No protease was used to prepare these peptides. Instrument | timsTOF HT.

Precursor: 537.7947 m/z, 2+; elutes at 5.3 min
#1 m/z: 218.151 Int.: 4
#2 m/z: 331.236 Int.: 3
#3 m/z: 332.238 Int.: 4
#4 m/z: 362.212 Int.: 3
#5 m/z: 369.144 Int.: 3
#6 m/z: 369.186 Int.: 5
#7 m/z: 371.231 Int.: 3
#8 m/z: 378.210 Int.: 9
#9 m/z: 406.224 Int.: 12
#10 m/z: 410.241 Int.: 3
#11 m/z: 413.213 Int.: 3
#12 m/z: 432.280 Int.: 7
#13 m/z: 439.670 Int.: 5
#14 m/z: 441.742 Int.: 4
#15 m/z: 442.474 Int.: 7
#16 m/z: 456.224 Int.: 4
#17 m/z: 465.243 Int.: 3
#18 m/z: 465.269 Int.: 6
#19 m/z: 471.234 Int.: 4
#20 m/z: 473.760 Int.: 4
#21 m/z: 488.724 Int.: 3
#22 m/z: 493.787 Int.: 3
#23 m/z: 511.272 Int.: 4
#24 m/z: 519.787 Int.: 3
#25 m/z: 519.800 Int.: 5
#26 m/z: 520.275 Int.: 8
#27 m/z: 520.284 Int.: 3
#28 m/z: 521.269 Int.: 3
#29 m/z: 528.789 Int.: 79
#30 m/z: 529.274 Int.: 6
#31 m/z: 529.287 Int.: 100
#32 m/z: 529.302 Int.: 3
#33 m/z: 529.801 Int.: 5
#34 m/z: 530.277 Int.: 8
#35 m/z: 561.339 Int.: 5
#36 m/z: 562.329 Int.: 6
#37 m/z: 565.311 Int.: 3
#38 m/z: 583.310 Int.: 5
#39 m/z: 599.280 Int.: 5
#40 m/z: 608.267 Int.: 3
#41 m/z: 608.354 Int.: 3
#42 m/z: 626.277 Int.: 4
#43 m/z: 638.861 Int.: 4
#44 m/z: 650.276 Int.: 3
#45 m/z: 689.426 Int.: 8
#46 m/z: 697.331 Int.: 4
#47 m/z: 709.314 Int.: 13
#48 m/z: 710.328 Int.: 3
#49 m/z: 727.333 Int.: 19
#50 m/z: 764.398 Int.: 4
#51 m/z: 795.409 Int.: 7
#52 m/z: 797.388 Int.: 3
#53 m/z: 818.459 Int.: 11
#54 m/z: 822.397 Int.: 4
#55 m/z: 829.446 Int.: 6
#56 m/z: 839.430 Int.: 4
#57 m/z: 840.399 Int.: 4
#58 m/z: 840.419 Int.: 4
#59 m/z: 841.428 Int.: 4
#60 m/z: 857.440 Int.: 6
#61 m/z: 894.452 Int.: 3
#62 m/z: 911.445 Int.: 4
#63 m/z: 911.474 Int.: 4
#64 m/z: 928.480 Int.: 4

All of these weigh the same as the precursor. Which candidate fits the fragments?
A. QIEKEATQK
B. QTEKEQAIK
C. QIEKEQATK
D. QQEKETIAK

Option D: QQEKETIAK. Looking at matched b and y ions, we get 2 for A, 3 for B, 2 for C and 8 for D.

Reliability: secure, 99%
Fragment ions:
529.29  parent-H2O(2+) M+1
528.79  parent-H2O(2+)
727.33  b(6)-NH3
818.46  y(7)
689.43  y(6)
432.28  y(4)
857.44  b(7)
529.27  parent-NH3(2+)
829.45  a(7)
626.28  b(5)-NH3
473.76  y(8)(2+)
839.43  b(7)-H2O
218.15  y(2)
911.45  b(8)-NH3
456.22  b(8)-NH3(2+)
841.43  b(7)-NH3 M+1
928.48  b(8)
840.42  b(7)-NH3
465.24  y(8)-NH3(2+)
331.24  y(3)
369.14  b(3)-NH3